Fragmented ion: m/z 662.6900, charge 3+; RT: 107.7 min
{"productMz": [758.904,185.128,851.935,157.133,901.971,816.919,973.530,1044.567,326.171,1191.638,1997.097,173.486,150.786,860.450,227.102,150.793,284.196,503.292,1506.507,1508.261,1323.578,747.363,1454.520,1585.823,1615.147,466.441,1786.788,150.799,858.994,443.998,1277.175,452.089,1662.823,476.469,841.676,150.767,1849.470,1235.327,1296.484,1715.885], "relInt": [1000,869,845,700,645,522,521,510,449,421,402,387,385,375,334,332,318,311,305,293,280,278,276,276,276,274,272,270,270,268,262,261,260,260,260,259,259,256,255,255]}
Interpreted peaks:
ion	m/z
y_4	503.292
y_6	747.363
y_7	860.450
y_8	973.530
y_9	1044.567
y_10	1191.638
y_13++	758.904
y_15++	851.935
b_2	185.128
b_3	284.196
a_2	157.133
internal PE	227.102
internal PEV	326.171
First choice: LAVADPEVFALIEDEKAR (99%)
Calculated monoisotopic mass: 1985.0470 Da
Bonds covered: 9 of 17
Protein: Serine hydroxymethyltransferase (CHLRE_06g293950v5, A0A2K3DQH9)
Protein positions: 28-45
Taxon: Chlamydomonas reinhardtii
Stretches of unproven order: L1-A2, A4-D5, P6-V8, E13-D14, E15-R18

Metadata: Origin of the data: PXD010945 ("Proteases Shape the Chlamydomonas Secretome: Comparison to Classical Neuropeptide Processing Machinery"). Biological source: Chlamydomonas reinhardtii. The digest was prepared with trypsin. MS used: Orbitrap Fusion.